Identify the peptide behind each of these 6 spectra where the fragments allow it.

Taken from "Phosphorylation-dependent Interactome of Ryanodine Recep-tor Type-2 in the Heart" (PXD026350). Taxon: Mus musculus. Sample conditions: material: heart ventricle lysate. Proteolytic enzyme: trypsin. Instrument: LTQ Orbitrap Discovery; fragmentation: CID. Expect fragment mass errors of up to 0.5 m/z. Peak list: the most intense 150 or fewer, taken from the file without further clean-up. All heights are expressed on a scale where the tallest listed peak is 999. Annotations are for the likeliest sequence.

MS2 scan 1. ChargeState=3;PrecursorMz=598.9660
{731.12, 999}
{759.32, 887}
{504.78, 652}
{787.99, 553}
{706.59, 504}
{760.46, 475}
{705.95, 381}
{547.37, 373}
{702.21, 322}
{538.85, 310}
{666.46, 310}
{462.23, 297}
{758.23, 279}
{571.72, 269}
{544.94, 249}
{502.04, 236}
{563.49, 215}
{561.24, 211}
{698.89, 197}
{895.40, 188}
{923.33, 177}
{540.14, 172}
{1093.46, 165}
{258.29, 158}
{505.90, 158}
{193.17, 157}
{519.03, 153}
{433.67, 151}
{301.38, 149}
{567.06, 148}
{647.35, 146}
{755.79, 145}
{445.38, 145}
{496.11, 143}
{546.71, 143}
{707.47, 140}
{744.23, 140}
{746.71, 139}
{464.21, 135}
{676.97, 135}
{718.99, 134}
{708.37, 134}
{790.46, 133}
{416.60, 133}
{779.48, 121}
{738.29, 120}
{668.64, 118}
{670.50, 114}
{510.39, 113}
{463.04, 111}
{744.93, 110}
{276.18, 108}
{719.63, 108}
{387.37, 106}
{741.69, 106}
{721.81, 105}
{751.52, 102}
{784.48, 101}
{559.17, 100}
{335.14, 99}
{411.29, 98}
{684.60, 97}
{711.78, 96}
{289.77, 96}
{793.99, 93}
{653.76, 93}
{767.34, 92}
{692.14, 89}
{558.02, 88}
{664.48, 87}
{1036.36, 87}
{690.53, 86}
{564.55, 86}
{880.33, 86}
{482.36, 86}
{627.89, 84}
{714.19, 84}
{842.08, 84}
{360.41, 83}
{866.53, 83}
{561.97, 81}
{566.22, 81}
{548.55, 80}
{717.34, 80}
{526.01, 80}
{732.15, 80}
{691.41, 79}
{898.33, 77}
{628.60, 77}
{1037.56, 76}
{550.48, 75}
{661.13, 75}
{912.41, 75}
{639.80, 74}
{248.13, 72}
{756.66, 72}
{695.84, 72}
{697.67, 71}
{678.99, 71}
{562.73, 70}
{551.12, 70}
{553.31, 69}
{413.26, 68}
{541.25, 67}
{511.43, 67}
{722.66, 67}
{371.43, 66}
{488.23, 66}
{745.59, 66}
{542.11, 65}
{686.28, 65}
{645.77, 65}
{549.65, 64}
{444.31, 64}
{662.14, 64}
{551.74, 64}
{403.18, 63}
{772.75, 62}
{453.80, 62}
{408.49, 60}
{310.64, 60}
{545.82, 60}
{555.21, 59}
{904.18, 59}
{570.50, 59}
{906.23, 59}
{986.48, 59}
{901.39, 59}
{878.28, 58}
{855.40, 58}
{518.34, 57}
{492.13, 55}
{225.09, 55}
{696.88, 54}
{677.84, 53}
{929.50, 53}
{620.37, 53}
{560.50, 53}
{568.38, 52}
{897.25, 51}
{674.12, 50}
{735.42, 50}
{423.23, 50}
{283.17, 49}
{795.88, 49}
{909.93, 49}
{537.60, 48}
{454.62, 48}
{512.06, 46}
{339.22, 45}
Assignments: y2 = 276.18 | y6 = 702.21 | y7 = 759.32 | y9 = 929.50 | y10(2+) = 538.85 | y12(2+) = 666.46 | y13(2+) = 731.12 | y14(2+) = 787.99 | b2 = 335.14 | b3 = 464.21 | b6(2+) = 433.67 | b7 = 923.33 | b7(2+) = 462.23 | b8 = 1036.36 | b9 = 1093.46 | b9(2+) = 547.37 | b11(2+) = 647.35 | b12(2+) = 695.84
Leading candidate: [+57.0215]-YNERVM[+15.9949]GLGLSPEEK
Conf.: fairly confident, 90%

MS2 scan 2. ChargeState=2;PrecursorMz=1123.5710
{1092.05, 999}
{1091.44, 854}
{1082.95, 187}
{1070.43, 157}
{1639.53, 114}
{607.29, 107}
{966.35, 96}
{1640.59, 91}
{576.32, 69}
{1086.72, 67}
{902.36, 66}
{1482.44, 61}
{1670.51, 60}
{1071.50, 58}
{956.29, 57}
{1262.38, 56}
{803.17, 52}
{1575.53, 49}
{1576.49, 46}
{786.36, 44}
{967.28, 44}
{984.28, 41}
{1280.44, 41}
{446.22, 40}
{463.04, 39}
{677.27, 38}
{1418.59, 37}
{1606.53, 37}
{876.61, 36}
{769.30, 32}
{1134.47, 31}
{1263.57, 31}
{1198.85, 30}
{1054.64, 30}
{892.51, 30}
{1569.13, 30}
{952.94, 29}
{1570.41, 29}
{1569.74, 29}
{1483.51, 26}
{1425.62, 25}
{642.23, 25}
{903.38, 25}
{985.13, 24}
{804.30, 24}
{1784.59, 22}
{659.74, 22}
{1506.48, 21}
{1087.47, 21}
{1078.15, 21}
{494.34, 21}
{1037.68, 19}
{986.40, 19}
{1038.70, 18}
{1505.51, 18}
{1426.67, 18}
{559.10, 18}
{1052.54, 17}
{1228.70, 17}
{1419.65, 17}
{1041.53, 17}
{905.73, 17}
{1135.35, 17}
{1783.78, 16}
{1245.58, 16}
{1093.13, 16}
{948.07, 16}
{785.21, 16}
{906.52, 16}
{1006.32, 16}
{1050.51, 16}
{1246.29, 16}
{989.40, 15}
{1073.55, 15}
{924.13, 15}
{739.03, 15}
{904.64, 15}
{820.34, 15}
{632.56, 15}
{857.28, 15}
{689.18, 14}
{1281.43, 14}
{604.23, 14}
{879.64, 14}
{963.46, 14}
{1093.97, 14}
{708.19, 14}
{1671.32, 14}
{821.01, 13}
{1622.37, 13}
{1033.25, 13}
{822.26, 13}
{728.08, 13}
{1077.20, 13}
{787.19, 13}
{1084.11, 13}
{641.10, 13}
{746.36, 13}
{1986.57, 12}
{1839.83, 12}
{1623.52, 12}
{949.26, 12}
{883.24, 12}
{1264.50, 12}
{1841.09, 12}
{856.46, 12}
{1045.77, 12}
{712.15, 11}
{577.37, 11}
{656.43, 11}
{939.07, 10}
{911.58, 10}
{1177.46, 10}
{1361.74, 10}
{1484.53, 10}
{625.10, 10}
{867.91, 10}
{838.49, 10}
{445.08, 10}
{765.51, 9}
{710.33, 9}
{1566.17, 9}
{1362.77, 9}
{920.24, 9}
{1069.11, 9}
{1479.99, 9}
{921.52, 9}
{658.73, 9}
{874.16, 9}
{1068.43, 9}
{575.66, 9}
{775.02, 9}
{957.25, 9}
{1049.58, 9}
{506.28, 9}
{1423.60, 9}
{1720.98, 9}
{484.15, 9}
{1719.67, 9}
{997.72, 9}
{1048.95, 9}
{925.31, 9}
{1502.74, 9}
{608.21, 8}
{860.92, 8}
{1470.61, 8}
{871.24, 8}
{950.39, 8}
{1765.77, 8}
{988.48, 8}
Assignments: y4 = 494.34 | y5 = 607.29 | y8 = 966.35 | y10 = 1134.47 | y12 = 1425.62 | y13 = 1482.44 | y14 = 1569.74 | y15 = 1670.51 | y16(2+) = 892.51 | b3 = 463.04 | b4 = 576.32 | b5 = 677.27 | b8 = 984.28 | b11 = 1280.44 | b14 = 1639.53 | b7-H2O = 803.17 | b13-H2O = 1506.48 | b4+i = 577.37 | y5+i = 608.21 | b8+i = 985.13 | y10+i = 1135.35 | b11+i = 1281.43 | y12+i = 1426.67 | y13+i = 1483.51 | b14+i = 1640.59 | y15+i = 1671.32
Leading candidate: [+57.0215]-NYQLTSGYKPAPM[+15.9949]DLSFIK
Conf.: tentative, 55%
Runners-up: none of these, tentative, 45%

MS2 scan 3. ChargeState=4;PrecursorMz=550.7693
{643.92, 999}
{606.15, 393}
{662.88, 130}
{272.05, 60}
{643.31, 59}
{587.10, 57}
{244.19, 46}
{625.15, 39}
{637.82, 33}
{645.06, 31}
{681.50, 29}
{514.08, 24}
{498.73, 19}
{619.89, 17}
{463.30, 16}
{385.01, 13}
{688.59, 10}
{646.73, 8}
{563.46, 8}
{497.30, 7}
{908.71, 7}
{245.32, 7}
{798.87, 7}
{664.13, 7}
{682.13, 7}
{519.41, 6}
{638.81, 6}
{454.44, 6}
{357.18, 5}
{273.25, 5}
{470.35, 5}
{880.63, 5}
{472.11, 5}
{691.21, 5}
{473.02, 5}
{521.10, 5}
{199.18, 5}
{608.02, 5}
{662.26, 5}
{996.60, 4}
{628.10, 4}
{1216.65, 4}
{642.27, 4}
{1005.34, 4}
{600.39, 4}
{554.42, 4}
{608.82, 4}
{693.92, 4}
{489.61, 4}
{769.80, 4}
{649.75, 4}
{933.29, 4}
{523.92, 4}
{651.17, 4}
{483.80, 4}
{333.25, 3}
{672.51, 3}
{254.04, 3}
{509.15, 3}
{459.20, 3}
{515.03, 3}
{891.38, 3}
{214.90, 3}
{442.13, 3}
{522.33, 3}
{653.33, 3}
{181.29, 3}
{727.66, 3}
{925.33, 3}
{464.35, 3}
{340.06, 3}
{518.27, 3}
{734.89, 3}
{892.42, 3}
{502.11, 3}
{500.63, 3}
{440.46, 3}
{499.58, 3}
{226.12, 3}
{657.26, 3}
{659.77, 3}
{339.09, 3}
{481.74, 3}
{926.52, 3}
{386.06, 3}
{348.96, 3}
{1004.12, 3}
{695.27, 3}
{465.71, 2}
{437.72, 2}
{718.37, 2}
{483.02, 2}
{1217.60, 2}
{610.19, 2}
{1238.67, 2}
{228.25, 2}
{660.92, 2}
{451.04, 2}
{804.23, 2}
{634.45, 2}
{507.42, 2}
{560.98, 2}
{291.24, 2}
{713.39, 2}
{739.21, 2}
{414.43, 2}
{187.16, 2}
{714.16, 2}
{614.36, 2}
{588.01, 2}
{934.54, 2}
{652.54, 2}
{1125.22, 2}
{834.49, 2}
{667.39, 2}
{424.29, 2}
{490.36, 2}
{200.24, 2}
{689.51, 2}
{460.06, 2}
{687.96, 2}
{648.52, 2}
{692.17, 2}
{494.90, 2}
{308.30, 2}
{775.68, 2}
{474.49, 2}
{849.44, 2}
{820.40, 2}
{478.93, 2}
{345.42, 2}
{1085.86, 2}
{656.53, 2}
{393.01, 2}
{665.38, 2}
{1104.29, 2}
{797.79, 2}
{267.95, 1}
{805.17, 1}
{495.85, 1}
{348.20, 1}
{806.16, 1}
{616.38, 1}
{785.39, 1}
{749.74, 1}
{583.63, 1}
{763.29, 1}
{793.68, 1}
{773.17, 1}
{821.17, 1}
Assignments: y15(3+) = 587.10 | y16(3+) = 606.15 | y17(3+) = 643.92 | y18(3+) = 681.50 | b2 = 272.05
Leading candidate: [+57.0215]-TLLGYGYHLEAPDQDHASR
Conf.: doubtful, 35%
Runners-up: none of these, leaning, 65%

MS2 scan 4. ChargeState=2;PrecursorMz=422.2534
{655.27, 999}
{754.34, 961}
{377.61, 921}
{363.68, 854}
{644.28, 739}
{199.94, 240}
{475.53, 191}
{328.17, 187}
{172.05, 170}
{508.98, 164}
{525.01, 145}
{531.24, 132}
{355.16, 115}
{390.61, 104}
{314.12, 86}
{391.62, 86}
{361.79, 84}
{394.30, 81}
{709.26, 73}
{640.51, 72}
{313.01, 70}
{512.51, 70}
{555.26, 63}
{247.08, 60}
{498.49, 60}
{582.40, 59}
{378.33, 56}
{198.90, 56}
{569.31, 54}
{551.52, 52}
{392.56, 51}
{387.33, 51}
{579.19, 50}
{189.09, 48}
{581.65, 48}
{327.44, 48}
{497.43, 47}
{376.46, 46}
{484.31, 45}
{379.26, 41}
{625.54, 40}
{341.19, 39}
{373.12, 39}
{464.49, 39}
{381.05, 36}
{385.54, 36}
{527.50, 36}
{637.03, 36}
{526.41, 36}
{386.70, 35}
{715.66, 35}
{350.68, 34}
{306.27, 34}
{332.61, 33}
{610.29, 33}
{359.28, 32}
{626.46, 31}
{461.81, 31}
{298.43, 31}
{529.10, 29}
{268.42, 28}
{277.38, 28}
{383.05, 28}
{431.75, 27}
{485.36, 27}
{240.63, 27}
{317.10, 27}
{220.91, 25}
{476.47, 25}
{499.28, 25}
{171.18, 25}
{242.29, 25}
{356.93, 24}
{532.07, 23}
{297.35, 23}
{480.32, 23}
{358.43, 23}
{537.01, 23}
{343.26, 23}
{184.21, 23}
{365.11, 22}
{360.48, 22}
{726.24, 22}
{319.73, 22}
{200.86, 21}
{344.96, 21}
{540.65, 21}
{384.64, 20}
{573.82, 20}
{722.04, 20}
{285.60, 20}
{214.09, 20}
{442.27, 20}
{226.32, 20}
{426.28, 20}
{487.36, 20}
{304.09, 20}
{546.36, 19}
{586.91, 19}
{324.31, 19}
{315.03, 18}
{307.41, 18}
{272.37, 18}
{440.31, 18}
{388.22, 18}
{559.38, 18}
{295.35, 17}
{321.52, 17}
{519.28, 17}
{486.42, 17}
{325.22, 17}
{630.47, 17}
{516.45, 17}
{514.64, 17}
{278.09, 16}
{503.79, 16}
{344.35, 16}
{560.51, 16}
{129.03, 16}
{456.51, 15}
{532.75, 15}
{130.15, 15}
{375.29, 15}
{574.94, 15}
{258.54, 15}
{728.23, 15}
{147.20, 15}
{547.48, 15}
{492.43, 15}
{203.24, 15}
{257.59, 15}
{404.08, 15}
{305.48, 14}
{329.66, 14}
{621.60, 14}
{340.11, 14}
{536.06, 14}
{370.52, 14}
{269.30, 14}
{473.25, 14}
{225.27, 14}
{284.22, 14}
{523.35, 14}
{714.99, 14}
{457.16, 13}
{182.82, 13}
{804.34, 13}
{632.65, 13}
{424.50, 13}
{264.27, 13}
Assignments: y2 = 189.09 | y5 = 531.24 | y6 = 644.28 | b2 = 199.94 | b3 = 313.01 | b6 = 655.27 | b6(2+) = 328.17 | b7 = 754.34 | b7(2+) = 377.61 | a2 = 172.05 | y5+i = 532.07
Leading candidate: [+57.0215]-AALKDVVA
Conf.: leaning, 80%
Runners-up: none of these, doubtful, 20%

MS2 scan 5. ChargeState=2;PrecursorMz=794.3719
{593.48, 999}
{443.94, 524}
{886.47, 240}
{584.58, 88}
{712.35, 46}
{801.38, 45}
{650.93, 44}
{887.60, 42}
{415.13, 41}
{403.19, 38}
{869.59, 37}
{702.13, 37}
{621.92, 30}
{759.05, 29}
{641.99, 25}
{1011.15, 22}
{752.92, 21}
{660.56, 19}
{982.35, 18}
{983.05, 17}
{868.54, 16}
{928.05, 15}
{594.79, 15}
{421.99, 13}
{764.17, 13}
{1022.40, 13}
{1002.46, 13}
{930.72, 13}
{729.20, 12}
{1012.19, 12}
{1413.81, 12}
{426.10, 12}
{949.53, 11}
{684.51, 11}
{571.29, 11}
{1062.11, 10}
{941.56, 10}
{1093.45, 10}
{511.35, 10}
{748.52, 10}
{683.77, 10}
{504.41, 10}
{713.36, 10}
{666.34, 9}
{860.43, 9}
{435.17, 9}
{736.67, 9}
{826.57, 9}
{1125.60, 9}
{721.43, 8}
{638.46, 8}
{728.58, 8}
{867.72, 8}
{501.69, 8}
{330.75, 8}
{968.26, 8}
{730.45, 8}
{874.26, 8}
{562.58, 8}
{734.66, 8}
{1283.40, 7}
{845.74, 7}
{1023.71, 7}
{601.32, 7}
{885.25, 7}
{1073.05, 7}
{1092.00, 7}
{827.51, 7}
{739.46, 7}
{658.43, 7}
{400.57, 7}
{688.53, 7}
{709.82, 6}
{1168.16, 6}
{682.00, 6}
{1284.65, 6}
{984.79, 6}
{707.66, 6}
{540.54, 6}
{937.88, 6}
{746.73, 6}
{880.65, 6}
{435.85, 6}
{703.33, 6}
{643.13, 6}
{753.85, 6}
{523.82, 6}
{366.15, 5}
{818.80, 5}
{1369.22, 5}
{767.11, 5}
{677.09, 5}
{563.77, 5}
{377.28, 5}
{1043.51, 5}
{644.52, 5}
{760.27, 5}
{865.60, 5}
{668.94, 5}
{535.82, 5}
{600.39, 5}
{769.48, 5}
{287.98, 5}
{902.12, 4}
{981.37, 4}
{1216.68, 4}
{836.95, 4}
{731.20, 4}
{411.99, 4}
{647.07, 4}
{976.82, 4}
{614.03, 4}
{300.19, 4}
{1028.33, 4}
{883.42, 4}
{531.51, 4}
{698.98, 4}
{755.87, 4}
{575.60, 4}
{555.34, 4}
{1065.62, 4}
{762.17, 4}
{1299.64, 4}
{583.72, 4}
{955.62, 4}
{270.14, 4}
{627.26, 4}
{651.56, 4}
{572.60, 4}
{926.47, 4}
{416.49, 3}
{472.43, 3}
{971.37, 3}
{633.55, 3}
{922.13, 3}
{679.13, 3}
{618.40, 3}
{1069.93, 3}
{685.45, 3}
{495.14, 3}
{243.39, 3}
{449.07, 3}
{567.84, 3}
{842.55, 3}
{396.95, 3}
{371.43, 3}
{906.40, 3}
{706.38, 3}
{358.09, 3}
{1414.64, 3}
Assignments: y7 = 886.47 | y7(2+) = 443.94 | y11(2+) = 650.93 | b6 = 702.13 | y7-NH3 = 869.59 | y11-H2O(2+) = 641.99 | y10(2+) or b10(2+) = 593.48 | y7+i = 887.60
Leading candidate: [+57.0215]-TEDPSDPERTVER
Conf.: leaning, 70%
Runners-up: none of these, doubtful, 30%

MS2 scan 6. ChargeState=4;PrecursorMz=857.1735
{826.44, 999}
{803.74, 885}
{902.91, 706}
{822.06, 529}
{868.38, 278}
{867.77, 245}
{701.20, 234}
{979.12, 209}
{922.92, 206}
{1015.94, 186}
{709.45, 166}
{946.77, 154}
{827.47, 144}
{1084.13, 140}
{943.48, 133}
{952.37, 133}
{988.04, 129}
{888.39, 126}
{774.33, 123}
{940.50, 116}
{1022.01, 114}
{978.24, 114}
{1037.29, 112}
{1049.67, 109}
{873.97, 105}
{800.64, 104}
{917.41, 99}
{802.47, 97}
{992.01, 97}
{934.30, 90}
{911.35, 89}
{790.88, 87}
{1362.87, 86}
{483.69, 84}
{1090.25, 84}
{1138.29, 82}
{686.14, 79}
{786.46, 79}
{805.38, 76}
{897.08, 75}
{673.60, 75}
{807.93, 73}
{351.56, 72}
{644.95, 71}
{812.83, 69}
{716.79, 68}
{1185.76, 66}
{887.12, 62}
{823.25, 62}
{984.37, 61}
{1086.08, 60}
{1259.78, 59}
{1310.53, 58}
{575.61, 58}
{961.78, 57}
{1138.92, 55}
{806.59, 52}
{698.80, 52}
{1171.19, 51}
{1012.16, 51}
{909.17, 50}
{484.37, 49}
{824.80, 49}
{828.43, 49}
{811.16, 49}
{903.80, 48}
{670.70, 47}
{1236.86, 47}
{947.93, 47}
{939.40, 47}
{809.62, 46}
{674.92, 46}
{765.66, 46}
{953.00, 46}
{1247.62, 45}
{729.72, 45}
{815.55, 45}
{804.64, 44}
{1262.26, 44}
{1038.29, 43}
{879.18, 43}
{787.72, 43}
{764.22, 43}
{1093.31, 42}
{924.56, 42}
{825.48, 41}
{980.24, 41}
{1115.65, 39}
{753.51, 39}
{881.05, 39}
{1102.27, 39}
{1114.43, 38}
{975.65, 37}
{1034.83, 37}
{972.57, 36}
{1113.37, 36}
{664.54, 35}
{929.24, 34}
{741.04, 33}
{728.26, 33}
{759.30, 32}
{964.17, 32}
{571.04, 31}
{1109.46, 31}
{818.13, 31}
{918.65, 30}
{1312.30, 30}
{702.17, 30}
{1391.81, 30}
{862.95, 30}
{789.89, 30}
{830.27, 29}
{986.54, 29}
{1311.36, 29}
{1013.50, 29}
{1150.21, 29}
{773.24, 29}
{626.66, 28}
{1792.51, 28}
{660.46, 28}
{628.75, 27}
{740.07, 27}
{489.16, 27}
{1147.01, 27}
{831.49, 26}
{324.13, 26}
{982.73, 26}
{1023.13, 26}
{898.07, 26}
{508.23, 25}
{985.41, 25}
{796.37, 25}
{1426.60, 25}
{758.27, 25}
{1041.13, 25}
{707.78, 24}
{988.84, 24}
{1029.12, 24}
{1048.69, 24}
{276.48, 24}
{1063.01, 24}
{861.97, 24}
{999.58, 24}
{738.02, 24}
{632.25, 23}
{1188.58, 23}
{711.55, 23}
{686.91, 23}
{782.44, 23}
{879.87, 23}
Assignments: no ion series assigned
Leading candidate: no peptide assigned